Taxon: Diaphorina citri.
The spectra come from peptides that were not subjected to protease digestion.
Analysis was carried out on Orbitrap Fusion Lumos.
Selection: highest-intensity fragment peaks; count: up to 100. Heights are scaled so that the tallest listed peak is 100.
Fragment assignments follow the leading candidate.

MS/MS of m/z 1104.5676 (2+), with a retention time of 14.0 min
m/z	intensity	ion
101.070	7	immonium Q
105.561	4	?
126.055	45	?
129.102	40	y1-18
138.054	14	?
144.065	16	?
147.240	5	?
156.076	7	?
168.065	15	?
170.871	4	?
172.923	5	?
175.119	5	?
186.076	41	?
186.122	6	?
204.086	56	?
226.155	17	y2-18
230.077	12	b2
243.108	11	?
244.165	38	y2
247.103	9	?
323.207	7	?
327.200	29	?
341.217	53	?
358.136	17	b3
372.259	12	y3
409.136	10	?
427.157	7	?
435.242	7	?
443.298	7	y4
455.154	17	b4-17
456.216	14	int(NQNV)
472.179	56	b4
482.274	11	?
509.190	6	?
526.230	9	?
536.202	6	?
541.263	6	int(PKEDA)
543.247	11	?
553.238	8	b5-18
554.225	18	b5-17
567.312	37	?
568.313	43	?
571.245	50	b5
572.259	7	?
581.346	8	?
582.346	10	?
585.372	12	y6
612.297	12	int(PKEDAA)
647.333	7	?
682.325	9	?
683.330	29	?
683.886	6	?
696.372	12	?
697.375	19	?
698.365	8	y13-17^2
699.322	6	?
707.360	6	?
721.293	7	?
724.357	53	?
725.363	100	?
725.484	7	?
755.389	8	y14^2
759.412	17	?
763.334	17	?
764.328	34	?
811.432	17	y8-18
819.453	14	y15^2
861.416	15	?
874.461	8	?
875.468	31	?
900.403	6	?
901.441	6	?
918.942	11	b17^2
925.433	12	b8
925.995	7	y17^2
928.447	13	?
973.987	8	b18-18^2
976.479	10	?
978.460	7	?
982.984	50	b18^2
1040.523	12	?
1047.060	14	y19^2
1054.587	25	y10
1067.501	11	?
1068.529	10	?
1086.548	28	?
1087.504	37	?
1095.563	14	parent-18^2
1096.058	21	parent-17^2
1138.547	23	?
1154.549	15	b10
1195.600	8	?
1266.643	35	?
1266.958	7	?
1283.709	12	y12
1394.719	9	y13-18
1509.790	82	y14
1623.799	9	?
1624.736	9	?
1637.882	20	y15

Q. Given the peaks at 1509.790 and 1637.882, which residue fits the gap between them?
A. The match is lysine (K): gap 128.092, residue mass 128.095.

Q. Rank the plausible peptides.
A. DNQNVKPETQPKEDAAAKPK (confident, 99%)